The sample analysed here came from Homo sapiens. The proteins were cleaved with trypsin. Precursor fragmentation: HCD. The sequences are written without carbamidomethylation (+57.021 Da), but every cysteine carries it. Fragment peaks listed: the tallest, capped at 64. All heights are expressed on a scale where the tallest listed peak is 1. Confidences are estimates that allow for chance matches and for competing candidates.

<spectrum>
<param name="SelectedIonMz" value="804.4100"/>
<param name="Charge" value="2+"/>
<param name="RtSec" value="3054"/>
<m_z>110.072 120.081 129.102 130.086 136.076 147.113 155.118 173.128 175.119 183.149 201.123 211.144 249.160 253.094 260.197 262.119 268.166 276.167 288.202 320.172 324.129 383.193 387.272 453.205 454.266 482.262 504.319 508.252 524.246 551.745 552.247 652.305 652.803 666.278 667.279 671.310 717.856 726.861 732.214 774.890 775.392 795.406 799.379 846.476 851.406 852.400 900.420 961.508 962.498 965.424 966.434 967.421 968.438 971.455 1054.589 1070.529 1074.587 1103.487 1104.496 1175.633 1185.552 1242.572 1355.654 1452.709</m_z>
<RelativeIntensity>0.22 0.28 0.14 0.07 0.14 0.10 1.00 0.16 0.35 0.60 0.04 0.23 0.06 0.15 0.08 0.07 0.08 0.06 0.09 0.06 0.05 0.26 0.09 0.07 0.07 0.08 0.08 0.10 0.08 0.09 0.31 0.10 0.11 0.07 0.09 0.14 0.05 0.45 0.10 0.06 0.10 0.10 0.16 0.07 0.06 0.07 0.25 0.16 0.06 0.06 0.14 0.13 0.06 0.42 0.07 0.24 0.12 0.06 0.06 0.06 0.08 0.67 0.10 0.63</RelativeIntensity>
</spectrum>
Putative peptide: [+42.0106]-LPIGDVATQYFADR
Match probability: 0.99
Alternative assignments: n/a
Modified residues: acetylation on the N-terminus | Formula: C73H110N18O23 | Calculated monoisotopic mass: 1606.7991 Da | Share of listed intensity explained: 52% | Protein's organism: Homo sapiens | Measured neutral mass: 1606.805 Da
Fragment matches: 175.12 y1; 508.25 y4; 671.31 y5; 799.38 y6; 900.42 y7; 971.46 y8; 1070.53 y9; 1185.55 y10; 1242.57 y11; 1355.65 y12; 1452.71 y13; 726.86 y13^2; 717.86 y13-H2O^2; 795.41 p-H2O^2; 183.15 int(PI-CO); 211.14 int(PI); 268.17 int(PIG); 383.19 int(PIGD); 482.26 int(PIGDV); 120.08 imm(F); 136.08 imm(Y)